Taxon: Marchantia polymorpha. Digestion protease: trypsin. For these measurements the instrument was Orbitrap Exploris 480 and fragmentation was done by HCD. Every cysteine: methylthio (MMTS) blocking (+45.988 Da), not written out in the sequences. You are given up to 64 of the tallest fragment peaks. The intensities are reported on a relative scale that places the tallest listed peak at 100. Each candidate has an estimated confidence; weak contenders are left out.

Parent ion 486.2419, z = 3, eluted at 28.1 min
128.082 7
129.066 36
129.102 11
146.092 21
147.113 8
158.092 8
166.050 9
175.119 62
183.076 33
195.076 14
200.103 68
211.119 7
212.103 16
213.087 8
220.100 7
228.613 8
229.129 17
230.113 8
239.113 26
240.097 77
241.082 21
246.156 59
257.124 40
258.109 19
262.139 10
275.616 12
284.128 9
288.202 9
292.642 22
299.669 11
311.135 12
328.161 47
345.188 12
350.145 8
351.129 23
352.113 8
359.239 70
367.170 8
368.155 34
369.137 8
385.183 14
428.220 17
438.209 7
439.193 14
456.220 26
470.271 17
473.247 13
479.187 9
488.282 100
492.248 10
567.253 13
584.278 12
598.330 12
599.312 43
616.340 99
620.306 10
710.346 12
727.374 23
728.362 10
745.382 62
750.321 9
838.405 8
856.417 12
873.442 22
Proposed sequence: AQQQQQEQELAR
How sure: secure, 99%
Could also be: -
Formula: C58H97N21O23
Calculated mass: 1455.7066 Da
Intensity explained: 72%
Bond coverage: 10 of 11
Precursor neutral mass: 1455.704 Da
What each peak is:
175.119  y(1) +R
246.156  y(2) +A
359.239  y(3) +L
488.282  y(4) +E
616.340  y(5) +Q
745.382  y(6) +E
873.442  y(7) +Q
200.103  b(2) +AQ
328.161  b(3) +Q
456.220  b(4) +Q
584.278  b(5) +Q
158.092  y(1)-NH3
229.129  y(2)-NH3
470.271  y(4)-H2O
598.330  y(5)-H2O
599.312  y(5)-NH3
299.669  y(5)-H2O++
727.374  y(6)-H2O
728.362  y(6)-NH3
856.417  y(7)-NH3
428.220  y(7)-H2O++
492.248  y(8)-H2O++
620.306  y(10)-H2O++
183.076  b(2)-NH3
311.135  b(3)-NH3
438.209  b(4)-H2O
439.193  b(4)-NH3
567.253  b(5)-NH3
230.113  QE-CO internal
240.097  QE-H2O internal
257.124  QQ internal
258.109  QE internal
385.183  QQQ internal